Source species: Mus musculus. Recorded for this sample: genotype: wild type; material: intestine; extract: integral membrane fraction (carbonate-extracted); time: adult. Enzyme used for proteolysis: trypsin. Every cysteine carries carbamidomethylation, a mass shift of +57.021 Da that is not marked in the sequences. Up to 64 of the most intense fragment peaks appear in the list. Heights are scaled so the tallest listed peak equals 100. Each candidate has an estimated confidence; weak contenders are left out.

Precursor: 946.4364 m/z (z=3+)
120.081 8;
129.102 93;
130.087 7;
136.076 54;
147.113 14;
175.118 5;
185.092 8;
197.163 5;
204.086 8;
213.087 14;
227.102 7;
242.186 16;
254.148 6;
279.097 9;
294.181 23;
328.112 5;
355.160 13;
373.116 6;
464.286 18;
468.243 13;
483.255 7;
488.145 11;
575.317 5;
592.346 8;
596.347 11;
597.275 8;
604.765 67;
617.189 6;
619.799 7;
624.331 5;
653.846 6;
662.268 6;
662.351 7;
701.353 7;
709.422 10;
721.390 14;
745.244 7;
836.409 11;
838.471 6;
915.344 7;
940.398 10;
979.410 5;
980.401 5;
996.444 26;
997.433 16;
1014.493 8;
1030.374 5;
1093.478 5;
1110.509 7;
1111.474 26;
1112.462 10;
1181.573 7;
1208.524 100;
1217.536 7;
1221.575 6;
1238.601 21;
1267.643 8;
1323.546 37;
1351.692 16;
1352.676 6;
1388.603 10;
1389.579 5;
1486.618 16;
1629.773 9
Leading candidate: IKPEGAIQ(+0.98)NNDGLYDPDCDEQGLFK
Estimated confidence: fair
Also possible: IKPEGAIQN(+0.98)NDGLYDPDCDEQGLFK - speculative; IKPEGAIQNN(+0.98)DGLYDPDCDEQGLFK - speculative
Source protein: Epithelial cell adhesion molecule (Epcam, Q99JW5); Position in protein: 82-106; Precursor neutral mass: 2836.287 Da
Peaks accounted for (best match):
immonium F 120.081
y1-H2O 129.102
y1-NH3 130.087
immonium Y 136.076
y1 147.113
int DP-CO 185.092
int DP 213.087
int PE 227.102
b2 242.186
b5-H2O++ 254.148
int YD 279.097
y2 294.181
int DPD 328.112
int PEGA 355.160
int PDC 373.116
y4 464.286
b9-NH3++ 468.243
int DPDC 488.145
y5-NH3 575.317
y5 592.346
b6 596.347
y10++ 604.765
int PDCDE 617.189
b12++ 619.799
y11++ 662.268
b7 709.422
y6 721.390
int PDCDEQ 745.244
y7 836.409
b8 838.471
y8-NH3 979.410
y8 996.444
y9-H2O 1093.478
y9 1111.474
y19-H2O++ 1112.462
b11 1181.573
y10 1208.524
b12-NH3 1221.575
b12 1238.601
y11 1323.546
b13 1351.692
y12 1486.618
b15 1629.773